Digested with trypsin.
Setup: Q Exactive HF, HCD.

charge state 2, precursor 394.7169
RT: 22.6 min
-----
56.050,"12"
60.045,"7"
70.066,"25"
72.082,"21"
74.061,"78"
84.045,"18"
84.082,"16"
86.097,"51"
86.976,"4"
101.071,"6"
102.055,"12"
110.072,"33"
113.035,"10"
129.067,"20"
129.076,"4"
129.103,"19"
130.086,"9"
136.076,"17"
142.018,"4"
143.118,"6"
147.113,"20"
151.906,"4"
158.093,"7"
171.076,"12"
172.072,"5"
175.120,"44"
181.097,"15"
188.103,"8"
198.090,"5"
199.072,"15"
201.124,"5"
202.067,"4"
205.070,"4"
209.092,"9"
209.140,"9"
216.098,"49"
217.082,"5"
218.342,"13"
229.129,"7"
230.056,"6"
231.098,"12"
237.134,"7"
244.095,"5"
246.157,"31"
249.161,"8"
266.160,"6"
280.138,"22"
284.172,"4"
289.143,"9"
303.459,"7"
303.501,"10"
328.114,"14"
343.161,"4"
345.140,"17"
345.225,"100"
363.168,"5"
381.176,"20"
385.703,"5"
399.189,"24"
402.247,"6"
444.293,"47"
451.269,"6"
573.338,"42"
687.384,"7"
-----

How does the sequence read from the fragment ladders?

With m/z 394.7169 and charge 2+, the precursor has a neutral mass of 787.419 Da.

Beginning at water plus a proton (19.018), read the y ions from the C-terminus:
y1 175.120: +156.102 = R
y2 246.157: +71.037 = A
y3 345.225: +99.068 = V
y4 444.293: +99.068 = V
y5 573.338: +129.045 = E
y6 687.384: +114.046 = N
From the final y ion to the whole peptide (MH+): 101.04 = T

Start at 1.007 (a proton) and follow the b series from the N-terminus:
b2 216.098: +215.091 = maybe N + T, or Q + S; order not shown
b3 345.140: +129.042 = E

TNEVVAR is the matched peptide, and its calculated mass is 787.419 Da.

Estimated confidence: 0.99
What each peak is:
* 72.082 = imm V
* 74.061 = a1
* 84.045 = imm E-H2O
* 102.055 = imm E
* 158.093 = y1-NH3
* 175.120 = y1
* 188.103 = a2
* 198.090 = b2-H2O
* 199.072 = b2-NH3
* 216.098 = b2
* 229.129 = y2-NH3
* 244.095 = internal NE
* 246.157 = y2
* 328.114 = b3-NH3
* 343.161 = internal NEV
* 345.140 = b3
* 345.225 = y3
* 444.293 = y4
* 573.338 = y5
* 687.384 = y6